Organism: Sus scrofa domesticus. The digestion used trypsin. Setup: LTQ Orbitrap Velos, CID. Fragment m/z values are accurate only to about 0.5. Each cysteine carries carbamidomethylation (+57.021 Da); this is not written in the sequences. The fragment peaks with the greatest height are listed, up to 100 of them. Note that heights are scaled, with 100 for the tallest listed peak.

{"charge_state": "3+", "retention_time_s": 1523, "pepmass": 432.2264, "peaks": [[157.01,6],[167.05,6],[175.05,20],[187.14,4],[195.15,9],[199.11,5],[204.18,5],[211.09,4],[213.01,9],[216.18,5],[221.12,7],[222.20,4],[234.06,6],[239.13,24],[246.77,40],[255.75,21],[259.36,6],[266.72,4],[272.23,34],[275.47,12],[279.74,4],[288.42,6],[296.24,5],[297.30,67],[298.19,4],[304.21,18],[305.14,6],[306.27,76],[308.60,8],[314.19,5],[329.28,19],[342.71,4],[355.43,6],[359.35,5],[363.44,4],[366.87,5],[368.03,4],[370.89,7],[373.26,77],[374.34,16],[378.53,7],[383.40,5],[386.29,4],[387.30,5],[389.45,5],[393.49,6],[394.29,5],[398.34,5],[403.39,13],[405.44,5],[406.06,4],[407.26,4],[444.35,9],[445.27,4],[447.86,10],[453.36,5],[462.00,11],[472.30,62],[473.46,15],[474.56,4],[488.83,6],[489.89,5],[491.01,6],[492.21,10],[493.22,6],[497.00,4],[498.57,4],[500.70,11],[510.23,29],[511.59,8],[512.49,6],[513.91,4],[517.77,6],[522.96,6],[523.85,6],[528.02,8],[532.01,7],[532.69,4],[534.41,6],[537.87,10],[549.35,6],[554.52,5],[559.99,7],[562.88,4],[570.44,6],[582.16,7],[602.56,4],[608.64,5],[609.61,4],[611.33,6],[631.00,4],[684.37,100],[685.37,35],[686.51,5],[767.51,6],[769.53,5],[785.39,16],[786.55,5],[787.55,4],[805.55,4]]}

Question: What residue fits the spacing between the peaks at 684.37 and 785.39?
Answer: Difference 101.02, in line with threonine (T) (residue mass 101.05).

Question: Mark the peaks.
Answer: 175.05 [y_1], 255.75 [y_4++], 272.23 [y_2], 275.47 [y_7+++], 297.30 [y_5-H2O++], 304.21 [b_2], 306.27 [y_5++], 373.26 [y_3], 374.34 [y_3 iso1], 403.39 [y_7-H2O++], 447.86 [y_8++], 462.00 [b_8++], 472.30 [b_4], 473.46 [b_4 iso1], 492.21 [y_4-H2O], 510.23 [y_4], 611.33 [y_5], 684.37 [b_6], 685.37 [b_6 iso1], 785.39 [b_7], 786.55 [b_7 iso1]

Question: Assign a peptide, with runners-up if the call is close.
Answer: {"RFPAPDTHTPR": 0.99}

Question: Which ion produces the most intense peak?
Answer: The annotation at m/z 684.37 is b_6, which stands for the first 6 residues (RFPAPD), charge 1+.

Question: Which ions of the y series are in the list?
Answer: y1, y2, y3, y4, y5, y7 and y8.

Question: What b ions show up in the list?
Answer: b2, b4, b6, b7 and b8.

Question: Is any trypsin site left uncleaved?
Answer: Yes; the enzyme missed 1, after R1.